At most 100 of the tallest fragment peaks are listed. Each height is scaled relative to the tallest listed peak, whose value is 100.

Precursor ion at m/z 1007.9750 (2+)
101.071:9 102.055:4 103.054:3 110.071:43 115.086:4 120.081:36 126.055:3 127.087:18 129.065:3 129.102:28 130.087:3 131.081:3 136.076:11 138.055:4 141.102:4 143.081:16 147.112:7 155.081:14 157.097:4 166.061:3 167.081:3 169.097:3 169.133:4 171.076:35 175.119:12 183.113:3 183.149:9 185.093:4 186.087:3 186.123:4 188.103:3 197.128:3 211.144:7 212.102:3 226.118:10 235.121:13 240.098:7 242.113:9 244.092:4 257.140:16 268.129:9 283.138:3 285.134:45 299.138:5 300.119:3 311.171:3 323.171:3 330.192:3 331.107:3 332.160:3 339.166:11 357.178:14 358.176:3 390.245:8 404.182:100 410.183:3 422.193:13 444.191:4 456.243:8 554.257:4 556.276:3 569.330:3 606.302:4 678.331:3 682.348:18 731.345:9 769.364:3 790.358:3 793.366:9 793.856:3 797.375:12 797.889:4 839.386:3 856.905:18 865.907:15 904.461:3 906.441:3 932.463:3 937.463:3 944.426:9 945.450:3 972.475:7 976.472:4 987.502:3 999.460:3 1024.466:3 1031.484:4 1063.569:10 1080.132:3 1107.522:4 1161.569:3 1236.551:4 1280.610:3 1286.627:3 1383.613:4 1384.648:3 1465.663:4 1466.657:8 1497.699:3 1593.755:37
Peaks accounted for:
imm E: 102.06
imm H: 110.07
imm F: 120.08
y(1)-H2O+: 129.10
y(1)-NH3+: 130.09
imm Y: 136.08
y(1)+: 147.11
internal-PL-CO: 183.15
internal-PL: 211.14
a(2)+: 257.14
b(2)+: 285.13
y(3)+: 390.25
b(3)-H2O+: 404.18
b(3)+: 422.19
y(8)++: 554.26
y(5)+: 682.35
y(6)+: 797.38
y(13)-H2O++: 856.91
y(13)++: 865.91
precursor-NH3++: 999.46
y(9)+: 1236.55
y(10)+: 1383.61
y(12)+: 1593.76
Call: HFHPLFEYFDYESRK [very high, 99%]
Chemical formula: C97H127N23O25
Monoisotopic mass: 2013.9373 Da
Error: -0.9 ppm
Share of listed intensity explained: 51%
Protein: Vacuolar protein sorting-associated protein 35 (VPS35, Q96QK1)
Protein's organism: Homo sapiens
Precursor neutral mass: 2013.935 Da
Residues whose order the peaks leave open: H1-F2, P4-L5, Y8-F9, Y11-E12, S13-R14

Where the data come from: The sample comes from Homo sapiens. The sample: run type: fraction series; strain: MHCC97H; material: cells; health: hepatocellular carcinoma; method: Q Exactive, data-dependent LC-MS/MS. The peptide ions were fragmented by HCD.